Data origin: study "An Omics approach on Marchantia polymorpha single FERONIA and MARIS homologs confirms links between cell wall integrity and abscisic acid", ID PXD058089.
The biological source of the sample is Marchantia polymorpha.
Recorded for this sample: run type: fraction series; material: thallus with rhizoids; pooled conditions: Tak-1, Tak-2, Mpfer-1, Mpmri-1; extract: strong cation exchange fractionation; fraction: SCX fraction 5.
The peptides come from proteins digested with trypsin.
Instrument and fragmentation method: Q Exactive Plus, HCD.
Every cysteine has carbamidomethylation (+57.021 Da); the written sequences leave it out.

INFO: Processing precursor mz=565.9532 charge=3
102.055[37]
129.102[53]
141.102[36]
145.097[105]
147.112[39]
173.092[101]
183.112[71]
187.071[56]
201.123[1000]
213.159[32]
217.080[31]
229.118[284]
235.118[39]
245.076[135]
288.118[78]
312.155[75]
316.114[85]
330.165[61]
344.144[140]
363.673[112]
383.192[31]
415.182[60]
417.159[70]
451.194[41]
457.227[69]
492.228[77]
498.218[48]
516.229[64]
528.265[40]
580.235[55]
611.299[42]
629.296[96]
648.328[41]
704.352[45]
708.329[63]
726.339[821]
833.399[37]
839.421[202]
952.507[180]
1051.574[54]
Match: DLTADEVLIPHSEEK - confident
Modified residues: none | Elemental formula: C73H118N18O28 | Mass error: +0.9 ppm | Matched intensity: 92% | Bonds covered: 10 of 14
Ions assigned:
* 102.06 = immonium E
* 129.10 = y1-H2O
* 145.10 = internal-TA-CO
* 147.11 = y1
* 173.09 = internal-TA
* 187.07 = internal-AD
* 201.12 = a2
* 213.16 = internal-VL
* 217.08 = internal-SE
* 229.12 = b2
* 235.12 = internal-PH
* 245.08 = internal-DE
* 288.12 = internal-TAD
* 312.16 = b3-H2O
* 316.11 = internal-ADE
* 330.17 = b3
* 344.14 = internal-DEV
* 363.67 = y6²⁺
* 383.19 = b4-H2O
* 415.18 = internal-ADEV
* 417.16 = internal-TADE
* 451.19 = internal-PHSE
* 457.23 = internal-DEVL
* 492.23 = y4
* 498.22 = b5-H2O
* 516.23 = b5
* 580.24 = internal-PHSEE
* 648.33 = y11²⁺
* 708.33 = y6-H2O
* 726.34 = y6
* 839.42 = y7
* 952.51 = y8
* 1051.57 = y9